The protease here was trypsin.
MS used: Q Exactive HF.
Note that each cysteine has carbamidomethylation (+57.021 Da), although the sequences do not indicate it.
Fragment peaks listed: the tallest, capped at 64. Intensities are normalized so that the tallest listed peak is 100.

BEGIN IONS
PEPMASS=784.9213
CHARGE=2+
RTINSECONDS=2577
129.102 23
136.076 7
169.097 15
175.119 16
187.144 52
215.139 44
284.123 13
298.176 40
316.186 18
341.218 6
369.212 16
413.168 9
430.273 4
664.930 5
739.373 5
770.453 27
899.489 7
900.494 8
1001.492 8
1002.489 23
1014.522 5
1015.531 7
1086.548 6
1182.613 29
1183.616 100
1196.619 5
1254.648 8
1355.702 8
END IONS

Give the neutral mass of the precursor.
That works out to 1567.828 Da: (m/z − 1.00728) × 2.

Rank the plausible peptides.
TLTAPADQ(+0.98)PATAVVGR 0.99

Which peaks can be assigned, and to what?
175.119 = y1 | 430.273 = y4 | 770.453 = y8 | 899.489 = y9 | 1014.522 = y10 | 1182.613 = y12 | 215.139 = b2 | 316.186 = b3 | 298.176 = b3-H2O | 369.212 = b4-H2O | 187.144 = a2 | 169.097 = AP internal | 284.123 = PAD internal | 413.168 = PADQ(+0.98) internal

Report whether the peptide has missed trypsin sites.
Count: 0.

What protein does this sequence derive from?
F0F1 ATP synthase subunit beta (atpD, A0ACD4B2A3, Microbacterium maritypicum), residues 2 to 17.

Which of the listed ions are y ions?
y1, y4, y8, y9, y10 and y12.